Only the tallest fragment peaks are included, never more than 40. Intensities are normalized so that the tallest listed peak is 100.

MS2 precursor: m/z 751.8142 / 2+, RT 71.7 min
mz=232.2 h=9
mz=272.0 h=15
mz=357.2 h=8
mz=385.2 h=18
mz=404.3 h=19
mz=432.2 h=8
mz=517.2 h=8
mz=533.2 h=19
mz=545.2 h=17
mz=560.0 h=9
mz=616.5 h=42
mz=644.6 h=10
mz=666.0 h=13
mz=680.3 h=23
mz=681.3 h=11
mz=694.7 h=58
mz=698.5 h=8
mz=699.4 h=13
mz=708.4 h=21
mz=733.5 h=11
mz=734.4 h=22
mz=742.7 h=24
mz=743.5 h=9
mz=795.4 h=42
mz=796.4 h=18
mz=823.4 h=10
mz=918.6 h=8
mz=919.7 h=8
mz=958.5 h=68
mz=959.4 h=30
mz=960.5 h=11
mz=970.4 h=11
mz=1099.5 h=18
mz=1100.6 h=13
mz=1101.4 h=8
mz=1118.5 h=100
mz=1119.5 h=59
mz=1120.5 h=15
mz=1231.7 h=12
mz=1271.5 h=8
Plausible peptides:
- GDVIC[+57.0215]YDFEGDGR, 0.99
Modifications: carbamidomethylation on C5
Monoisotopic mass: 1501.6144 Da
Precursor mass error: -0.3 ppm
Bond coverage: 9 of 12
Protein match: Putative amidase domain-containing protein (HNR31_001428, A0A7V9Z5X6)
Position in protein: 228-240
Observed mass: 1501.614 Da
Fragment matches:
y2 232.2
a4 357.2
b4 385.2
y4 404.3
a5 517.2
y5 533.2
b5 545.2
y9^2 560.0
y10^2 616.5
y11^2 666.0
y6 680.3
y6 iso1 681.3
b6 708.4
precursor-H2O^2 742.7
y7 795.4
y7 iso1 796.4
b7 823.4
y8 958.5
y8 iso1 959.4
b8 970.4
b9 1099.5
b9 iso1 1100.6
y9 1118.5
y9 iso1 1119.5
y10 1231.7
b11 1271.5

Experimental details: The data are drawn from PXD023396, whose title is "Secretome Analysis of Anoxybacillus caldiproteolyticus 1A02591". Organism(s): Thermaerobacillus caldiproteolyticus. Secreted proteases of a thermophilic deep-sea hydrothermal vent bacterium were surveyed to understand its role in organic nitrogen degradation. The strain was grown in casein medium and the culture supernatant proteome was analysed in a single run. Sample details: strain: 1A02591; material: culture supernatant (secretome); medium: casein medium (0.3% casein, 0.2% yeast extract, artificial seawater, pH 7.5); time: 12 h growth at 55°C; extract: TCA/acetone precipitated proteins, trypsin digest; genome: JAEILW000000000. Peptides were produced with trypsin as the protease. Data were collected with CID fragmentation on LTQ Orbitrap Elite. Fragment tolerance: 0.5 m/z.